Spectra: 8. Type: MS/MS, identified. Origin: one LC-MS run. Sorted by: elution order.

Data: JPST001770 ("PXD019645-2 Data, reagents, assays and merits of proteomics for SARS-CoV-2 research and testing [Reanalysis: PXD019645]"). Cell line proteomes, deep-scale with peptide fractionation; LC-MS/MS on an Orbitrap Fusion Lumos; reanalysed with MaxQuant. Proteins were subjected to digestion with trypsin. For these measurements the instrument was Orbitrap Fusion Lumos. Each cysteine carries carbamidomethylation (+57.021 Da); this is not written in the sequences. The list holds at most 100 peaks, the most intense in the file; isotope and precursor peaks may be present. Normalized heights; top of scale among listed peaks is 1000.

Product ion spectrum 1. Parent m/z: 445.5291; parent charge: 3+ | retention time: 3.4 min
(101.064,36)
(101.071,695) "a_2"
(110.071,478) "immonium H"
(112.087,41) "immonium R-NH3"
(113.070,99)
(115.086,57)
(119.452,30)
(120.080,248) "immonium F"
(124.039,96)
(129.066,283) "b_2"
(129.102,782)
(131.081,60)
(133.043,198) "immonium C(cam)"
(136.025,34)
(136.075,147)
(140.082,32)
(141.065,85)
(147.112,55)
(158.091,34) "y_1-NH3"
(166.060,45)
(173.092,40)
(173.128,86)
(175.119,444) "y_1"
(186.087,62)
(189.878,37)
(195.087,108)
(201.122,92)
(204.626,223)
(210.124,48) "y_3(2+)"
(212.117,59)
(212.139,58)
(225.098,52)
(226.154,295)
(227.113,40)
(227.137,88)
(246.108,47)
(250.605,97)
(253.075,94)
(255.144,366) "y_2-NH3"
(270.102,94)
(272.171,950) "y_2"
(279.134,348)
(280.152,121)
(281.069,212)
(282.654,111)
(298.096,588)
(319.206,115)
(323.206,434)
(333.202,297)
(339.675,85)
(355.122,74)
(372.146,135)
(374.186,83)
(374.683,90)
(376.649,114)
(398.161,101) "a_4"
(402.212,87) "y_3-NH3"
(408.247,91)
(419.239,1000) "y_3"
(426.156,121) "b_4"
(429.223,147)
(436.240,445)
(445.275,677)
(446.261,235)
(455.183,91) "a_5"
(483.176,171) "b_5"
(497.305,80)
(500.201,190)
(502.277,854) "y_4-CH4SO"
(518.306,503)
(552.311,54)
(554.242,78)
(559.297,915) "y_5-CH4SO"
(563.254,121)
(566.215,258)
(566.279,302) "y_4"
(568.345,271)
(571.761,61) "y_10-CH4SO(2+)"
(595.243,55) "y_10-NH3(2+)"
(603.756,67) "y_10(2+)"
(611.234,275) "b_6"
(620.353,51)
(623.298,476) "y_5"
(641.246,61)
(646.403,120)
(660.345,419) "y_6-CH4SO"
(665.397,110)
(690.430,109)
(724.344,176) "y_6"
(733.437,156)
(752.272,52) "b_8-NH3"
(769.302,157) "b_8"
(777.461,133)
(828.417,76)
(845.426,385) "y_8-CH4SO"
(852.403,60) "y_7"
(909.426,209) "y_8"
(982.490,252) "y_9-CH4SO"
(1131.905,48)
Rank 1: GACHGQTGM[Oxidation]FPR
Posterior probability: 0.99
PTMs: oxidation on M9
Elemental formula: C54H83N19O17S2
Bond coverage: 9 of 11
Residues whose order the peaks leave open: G1-A2, C3-H4

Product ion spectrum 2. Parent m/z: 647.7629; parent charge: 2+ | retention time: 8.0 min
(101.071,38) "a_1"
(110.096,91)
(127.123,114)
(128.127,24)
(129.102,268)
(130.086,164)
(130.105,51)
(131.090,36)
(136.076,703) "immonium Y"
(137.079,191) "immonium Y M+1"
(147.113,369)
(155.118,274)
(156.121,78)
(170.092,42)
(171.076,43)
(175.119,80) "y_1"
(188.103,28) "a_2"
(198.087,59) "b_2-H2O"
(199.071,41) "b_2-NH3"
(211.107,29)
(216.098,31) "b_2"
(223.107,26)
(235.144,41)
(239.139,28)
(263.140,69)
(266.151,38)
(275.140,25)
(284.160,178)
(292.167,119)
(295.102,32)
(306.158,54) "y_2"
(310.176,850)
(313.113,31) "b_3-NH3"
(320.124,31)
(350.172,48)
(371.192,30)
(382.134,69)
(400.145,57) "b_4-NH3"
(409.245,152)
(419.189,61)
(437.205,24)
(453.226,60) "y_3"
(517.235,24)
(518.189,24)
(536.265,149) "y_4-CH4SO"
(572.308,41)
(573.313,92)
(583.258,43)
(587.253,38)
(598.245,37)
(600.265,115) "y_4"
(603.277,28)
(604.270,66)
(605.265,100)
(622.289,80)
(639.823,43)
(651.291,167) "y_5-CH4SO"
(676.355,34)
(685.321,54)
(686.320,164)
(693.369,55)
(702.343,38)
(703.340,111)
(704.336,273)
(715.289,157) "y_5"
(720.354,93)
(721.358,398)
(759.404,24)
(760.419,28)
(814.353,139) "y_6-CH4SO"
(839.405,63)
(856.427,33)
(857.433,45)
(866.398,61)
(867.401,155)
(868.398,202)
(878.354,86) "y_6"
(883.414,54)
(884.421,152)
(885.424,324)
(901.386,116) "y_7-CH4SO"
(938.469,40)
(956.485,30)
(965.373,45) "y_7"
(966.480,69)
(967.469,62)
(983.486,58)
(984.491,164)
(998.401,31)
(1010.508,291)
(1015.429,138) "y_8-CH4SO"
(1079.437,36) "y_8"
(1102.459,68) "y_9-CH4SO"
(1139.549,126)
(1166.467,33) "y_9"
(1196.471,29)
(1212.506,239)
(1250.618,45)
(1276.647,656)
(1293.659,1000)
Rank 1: QSNSYDM[Oxidation]FMR
Posterior probability: 0.90
PTMs: oxidation on M7
Elemental formula: C53H79N15O19S2
Bond coverage: 9 of 9
Residues whose order the peaks leave open: none

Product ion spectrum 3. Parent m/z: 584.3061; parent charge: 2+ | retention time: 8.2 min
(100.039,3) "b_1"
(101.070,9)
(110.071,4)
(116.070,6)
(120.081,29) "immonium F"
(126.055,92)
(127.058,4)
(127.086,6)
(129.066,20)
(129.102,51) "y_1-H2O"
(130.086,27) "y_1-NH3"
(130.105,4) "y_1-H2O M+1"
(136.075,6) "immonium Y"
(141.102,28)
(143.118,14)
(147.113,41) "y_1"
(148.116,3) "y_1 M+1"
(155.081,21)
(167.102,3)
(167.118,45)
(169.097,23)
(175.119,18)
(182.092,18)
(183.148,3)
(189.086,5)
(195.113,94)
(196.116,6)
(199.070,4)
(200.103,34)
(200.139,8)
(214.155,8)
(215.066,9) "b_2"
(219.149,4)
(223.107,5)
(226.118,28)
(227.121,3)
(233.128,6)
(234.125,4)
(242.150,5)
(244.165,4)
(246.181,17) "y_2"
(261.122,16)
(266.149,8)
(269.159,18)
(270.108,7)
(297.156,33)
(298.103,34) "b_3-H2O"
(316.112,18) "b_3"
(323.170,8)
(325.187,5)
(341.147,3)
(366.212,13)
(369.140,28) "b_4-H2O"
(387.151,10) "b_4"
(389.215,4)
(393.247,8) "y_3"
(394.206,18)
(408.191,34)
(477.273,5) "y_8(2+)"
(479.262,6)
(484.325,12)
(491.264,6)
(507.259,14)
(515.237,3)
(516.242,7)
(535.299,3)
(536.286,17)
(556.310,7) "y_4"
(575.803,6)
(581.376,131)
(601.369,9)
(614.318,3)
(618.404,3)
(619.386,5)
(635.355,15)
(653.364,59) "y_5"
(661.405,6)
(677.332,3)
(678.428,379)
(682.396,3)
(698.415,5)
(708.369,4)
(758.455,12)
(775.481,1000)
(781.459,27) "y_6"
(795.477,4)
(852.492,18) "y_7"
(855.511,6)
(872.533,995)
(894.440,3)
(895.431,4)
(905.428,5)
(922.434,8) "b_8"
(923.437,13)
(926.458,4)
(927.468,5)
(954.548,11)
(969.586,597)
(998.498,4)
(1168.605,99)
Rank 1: [Acetyl]-GDTAKPYFVK
Posterior probability: 0.90
PTMs: acetylation on the N-terminus
Elemental formula: C55H82N12O16
Bond coverage: 9 of 9
Residues whose order the peaks leave open: none

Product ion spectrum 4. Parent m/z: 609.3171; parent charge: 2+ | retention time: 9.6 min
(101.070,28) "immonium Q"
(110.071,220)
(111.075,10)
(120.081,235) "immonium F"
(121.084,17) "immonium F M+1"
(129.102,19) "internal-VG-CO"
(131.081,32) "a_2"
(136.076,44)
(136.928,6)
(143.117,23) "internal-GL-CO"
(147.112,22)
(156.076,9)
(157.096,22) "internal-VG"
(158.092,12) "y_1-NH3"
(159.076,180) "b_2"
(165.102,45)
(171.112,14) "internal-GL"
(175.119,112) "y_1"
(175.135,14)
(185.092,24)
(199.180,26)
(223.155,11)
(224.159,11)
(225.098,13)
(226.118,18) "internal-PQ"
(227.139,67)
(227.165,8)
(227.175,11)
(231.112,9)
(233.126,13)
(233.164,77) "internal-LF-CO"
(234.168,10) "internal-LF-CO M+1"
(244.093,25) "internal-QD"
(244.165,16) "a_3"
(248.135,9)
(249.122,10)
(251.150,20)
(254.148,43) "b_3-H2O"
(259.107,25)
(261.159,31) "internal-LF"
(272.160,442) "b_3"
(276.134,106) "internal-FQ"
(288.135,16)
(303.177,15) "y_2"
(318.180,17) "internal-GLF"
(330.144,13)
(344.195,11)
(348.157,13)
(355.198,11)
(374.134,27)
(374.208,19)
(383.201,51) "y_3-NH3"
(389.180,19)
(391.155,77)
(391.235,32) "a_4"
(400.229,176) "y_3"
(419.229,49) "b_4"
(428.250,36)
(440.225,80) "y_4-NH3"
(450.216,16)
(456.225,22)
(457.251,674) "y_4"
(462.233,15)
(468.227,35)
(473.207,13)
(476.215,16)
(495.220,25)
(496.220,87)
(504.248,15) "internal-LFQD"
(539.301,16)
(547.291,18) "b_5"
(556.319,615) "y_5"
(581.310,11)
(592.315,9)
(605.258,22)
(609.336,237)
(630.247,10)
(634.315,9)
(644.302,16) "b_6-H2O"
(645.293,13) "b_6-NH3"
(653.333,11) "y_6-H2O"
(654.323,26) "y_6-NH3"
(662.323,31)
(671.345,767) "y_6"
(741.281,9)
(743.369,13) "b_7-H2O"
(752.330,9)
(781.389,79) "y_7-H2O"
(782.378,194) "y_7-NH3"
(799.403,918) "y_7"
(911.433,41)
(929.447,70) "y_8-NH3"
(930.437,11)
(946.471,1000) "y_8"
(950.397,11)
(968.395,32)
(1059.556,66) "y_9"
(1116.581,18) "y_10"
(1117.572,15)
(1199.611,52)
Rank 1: TGLFQDVGPQR
Posterior probability: 0.99
PTMs: none
Elemental formula: C53H84N16O17
Bond coverage: 10 of 10
Residues whose order the peaks leave open: none

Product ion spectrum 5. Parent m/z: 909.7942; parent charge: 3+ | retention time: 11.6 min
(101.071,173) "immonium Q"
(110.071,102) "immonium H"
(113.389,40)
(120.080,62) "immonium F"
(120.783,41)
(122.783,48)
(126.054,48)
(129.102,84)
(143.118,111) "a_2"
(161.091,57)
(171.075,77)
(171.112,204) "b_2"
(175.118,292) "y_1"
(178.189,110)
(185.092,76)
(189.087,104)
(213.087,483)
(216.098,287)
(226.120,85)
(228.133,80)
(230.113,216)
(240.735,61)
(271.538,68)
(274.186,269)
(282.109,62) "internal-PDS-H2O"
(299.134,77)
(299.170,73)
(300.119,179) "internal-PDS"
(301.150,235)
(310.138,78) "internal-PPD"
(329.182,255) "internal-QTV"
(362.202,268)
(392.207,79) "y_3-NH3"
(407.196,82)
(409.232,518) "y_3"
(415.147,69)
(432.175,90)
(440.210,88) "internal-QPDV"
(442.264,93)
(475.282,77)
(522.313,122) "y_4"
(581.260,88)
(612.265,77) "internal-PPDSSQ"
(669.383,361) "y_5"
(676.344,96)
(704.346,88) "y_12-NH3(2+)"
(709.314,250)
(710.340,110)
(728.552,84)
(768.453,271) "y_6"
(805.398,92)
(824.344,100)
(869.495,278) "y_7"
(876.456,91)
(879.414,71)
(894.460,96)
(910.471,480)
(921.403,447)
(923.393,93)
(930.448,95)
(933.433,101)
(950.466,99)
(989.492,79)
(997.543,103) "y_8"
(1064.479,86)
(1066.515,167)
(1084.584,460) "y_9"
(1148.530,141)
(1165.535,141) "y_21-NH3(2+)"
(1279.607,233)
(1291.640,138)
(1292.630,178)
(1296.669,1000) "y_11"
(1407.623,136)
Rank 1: VALPPPDSSQPDVQPDSQTVFLPHR
Posterior probability: 0.90
PTMs: none
Elemental formula: C121H187N33O39
Bond coverage: 10 of 24
Residues whose order the peaks leave open: V1-A2, L3-Q14, P15-D16, P23-H24
Looks chimeric with: TSENLALTGVDHSLPQDGSNAFISQK, charge 3, m/z 910.45; its peaks: b_2 at 189.087, y_3 at 362.202, y_4 at 475.282, y_8 at 894.460, y_10 at 1066.515

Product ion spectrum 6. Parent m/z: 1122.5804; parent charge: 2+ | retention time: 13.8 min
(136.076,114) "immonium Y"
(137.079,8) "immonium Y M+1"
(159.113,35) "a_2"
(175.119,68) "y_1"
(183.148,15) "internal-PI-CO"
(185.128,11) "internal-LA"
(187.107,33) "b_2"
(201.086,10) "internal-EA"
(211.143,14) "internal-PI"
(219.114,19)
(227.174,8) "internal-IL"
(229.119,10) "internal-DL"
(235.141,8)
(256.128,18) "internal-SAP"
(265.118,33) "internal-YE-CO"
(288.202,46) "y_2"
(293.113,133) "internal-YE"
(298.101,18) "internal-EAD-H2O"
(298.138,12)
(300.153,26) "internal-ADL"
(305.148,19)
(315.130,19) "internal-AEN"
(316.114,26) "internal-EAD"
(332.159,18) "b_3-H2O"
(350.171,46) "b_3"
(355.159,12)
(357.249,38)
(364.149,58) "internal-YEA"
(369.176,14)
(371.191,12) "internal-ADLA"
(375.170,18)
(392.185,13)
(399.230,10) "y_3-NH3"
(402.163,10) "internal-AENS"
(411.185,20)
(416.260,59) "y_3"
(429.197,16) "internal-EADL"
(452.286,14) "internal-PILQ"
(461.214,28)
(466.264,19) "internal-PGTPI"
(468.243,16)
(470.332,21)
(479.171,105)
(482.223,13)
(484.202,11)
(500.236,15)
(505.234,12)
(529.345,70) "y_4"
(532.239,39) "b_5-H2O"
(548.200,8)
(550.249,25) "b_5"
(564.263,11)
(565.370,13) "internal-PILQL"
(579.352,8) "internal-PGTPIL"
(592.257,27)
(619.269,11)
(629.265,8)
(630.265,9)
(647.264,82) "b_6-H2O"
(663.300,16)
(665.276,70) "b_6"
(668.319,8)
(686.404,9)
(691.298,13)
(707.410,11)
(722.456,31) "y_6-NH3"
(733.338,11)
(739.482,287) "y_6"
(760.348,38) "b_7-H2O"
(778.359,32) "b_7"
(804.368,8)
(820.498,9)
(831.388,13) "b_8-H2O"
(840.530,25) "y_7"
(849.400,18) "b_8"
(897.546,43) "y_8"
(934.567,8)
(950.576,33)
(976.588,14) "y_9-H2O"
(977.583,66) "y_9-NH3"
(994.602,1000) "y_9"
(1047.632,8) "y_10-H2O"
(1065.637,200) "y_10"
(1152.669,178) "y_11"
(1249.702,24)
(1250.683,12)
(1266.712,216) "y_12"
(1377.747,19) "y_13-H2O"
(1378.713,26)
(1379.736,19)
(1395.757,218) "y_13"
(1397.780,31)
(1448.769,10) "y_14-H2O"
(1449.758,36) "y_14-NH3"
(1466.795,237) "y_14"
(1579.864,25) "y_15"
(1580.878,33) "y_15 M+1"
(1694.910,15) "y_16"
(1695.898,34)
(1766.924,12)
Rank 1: SVYEADLAENSAPGTPILQLR
Posterior probability: 0.99
PTMs: none
Elemental formula: C98H158N26O34
Bond coverage: 17 of 20
Residues whose order the peaks leave open: S1-V2, E4-A5, P16-I17

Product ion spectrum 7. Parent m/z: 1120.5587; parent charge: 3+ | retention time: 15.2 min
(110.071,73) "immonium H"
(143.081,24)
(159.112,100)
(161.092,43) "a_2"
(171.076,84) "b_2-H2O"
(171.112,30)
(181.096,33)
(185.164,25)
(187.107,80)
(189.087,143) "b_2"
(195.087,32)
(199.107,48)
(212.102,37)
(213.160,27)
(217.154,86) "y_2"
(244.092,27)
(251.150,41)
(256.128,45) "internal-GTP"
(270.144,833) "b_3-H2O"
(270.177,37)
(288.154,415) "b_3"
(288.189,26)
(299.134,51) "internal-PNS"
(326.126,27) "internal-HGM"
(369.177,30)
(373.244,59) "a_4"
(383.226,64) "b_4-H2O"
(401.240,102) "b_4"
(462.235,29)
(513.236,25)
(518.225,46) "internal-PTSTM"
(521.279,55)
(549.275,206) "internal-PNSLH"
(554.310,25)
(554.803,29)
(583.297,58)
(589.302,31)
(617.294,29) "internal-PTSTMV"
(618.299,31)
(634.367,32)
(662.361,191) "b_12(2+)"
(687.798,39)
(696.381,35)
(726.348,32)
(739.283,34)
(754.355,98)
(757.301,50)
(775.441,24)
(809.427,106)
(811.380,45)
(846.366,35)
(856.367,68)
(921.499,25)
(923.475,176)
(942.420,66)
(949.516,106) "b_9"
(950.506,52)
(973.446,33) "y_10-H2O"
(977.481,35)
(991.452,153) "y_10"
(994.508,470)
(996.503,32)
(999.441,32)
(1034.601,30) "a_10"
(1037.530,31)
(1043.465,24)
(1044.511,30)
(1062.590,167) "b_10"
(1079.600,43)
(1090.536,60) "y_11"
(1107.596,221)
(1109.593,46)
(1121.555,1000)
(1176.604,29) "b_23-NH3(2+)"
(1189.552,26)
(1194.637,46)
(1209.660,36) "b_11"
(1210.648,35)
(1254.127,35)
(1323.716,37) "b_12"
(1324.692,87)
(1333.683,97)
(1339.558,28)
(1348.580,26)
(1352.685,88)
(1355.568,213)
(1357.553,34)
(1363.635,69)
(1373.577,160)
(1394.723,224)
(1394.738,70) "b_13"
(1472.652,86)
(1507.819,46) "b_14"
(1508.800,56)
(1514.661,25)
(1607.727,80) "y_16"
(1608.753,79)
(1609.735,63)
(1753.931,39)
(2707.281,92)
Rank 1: TSVLPNSLHIFNAISGTPTSTMVHGMTSSSSVV
Posterior probability: 0.90
PTMs: none
Elemental formula: C144H235N39O49S2
Bond coverage: 13 of 32
Residues whose order the peaks leave open: T1-S2, P5-H9, S15-T17, P18-M22, H24-S31

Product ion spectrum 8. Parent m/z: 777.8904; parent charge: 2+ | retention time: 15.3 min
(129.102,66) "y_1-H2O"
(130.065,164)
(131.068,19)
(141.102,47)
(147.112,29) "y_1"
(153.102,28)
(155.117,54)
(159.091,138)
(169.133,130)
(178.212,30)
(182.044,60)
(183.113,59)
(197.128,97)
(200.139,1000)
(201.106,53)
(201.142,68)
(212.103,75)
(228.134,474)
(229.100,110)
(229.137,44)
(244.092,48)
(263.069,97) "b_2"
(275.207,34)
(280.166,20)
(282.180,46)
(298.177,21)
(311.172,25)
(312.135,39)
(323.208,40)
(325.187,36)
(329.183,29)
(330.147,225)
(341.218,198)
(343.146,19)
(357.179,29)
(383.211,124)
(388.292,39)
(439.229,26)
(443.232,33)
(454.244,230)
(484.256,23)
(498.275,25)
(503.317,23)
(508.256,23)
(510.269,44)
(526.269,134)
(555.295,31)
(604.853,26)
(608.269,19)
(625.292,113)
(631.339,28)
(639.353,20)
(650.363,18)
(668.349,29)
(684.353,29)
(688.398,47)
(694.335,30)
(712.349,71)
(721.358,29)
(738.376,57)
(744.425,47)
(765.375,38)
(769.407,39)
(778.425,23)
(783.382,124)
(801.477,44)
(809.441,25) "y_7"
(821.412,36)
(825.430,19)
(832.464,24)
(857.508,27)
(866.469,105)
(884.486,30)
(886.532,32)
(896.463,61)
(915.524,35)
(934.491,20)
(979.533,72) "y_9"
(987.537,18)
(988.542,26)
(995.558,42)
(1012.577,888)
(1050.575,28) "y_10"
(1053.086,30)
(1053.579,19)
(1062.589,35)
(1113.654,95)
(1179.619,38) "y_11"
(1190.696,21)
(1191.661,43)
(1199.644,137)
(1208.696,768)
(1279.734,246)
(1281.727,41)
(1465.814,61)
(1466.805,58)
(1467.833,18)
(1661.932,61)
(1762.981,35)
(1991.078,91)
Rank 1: DM[Oxidation]LEAGILDTYLGK
Posterior probability: 0.90
PTMs: oxidation on M2
Elemental formula: C68H111N15O24S
Bond coverage: 6 of 13
Residues whose order the peaks leave open: D1-M2, G6-I7, L8-G13